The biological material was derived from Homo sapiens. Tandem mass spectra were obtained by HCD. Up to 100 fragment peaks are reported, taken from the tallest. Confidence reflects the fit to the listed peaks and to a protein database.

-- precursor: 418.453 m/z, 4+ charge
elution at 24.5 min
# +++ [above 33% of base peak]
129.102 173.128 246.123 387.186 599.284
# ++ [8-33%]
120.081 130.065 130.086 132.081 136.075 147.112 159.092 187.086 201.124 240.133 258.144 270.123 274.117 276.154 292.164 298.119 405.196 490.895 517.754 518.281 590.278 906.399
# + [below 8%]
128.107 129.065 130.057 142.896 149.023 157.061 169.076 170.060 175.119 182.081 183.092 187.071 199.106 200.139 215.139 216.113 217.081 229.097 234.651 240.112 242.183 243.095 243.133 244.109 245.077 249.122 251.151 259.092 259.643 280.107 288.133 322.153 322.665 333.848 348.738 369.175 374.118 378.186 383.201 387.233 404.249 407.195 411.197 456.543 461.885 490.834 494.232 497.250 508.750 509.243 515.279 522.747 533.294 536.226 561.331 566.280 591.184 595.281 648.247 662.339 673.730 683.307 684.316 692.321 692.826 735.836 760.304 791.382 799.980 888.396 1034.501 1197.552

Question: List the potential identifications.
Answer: SLSWYKDEEEKEK [very strong]

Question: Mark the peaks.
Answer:
147.112: y1+ +K
276.154: y2+ +E
404.249: y3+ +K
533.294: y4+ +E
662.339: y5+ +E
791.382: y6+ +E
906.399: y7+ +D
1034.501: y8+ +K
517.754: y8++
1197.552: y9+ +Y
599.284: y9++
692.321: y10++ +W
461.885: y10+++
735.836: y11++ +S
490.895: y11+++
201.124: b2+ +SL
383.201: b6++
129.102: y1-H2O+
130.086: y1-NH3+
258.144: y2-H2O+
515.279: y4-H2O+
322.665: y5-H2O++
387.186: y6-H2O++
888.396: y7-H2O+
508.750: y8-H2O++
509.243: y8-NH3++
590.278: y9-H2O++
683.307: y10-H2O++
173.128: a2+
217.081: DE-CO internal
245.077: DE internal
246.123: SW-CO internal
259.092: EE internal
274.117: SW internal
292.164: YK internal
374.118: DEE internal
407.195: YKD internal
136.075: immonium Y
159.092: immonium W
692.826: y10++ iso1

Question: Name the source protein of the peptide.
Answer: Dynamin-2 (DNM2, P50570), residues 549 to 561.